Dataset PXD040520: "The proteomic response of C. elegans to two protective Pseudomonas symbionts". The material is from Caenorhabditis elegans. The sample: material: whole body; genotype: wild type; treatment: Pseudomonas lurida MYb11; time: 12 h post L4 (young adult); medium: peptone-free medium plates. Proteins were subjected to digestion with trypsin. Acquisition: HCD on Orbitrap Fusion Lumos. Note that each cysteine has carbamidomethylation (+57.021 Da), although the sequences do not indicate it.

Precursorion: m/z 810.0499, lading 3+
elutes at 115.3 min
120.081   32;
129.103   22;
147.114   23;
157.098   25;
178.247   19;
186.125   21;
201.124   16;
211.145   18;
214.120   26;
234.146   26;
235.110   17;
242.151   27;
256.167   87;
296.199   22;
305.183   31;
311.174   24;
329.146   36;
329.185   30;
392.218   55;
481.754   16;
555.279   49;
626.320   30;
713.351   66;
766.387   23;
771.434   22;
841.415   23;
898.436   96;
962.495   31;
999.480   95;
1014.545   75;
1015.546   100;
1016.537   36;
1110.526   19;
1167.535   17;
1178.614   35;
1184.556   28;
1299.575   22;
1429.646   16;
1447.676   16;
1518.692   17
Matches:
* NVDVPYTADTAGDFPVSM[Oxidation]QVSAK (0.90)
Chemical formula: C105H162N26O38S | Precursor mass error: +0.6 ppm | Matched intensity: 24% | Cleavages seen: 7 of 22 | Neutral mass: 2427.128 Da | Order not shown by the fragments: N1-V2, V4-D13, P15-V16, S17-V20, S21-A22
Ions assigned:
120.081   32 (imm(F));
129.103   22 (y1-H2O);
147.114   23 (y1);
157.098   25 (unassigned);
178.247   19 (unassigned);
186.125   21 (a2);
201.124   16 (y2-NH3);
211.145   18 (unassigned);
214.120   26 (b2);
234.146   26 (unassigned);
235.110   17 (unassigned);
242.151   27 (unassigned);
256.167   87 (unassigned);
296.199   22 (unassigned);
305.183   31 (y3);
311.174   24 (unassigned);
329.146   36 (b3);
329.185   30 (unassigned);
392.218   55 (unassigned);
481.754   16 (y9++);
555.279   49 (y10++);
626.320   30 (unassigned);
713.351   66 (unassigned);
766.387   23 (y7);
771.434   22 (unassigned);
841.415   23 (unassigned);
898.436   96 (unassigned);
962.495   31 (y9);
999.480   95 (unassigned);
1014.545   75 (unassigned);
1015.546   100 (unassigned);
1016.537   36 (unassigned);
1110.526   19 (unassigned);
1167.535   17 (unassigned);
1178.614   35 (unassigned);
1184.556   28 (unassigned);
1299.575   22 (unassigned);
1429.646   16 (unassigned);
1447.676   16 (unassigned);
1518.692   17 (unassigned)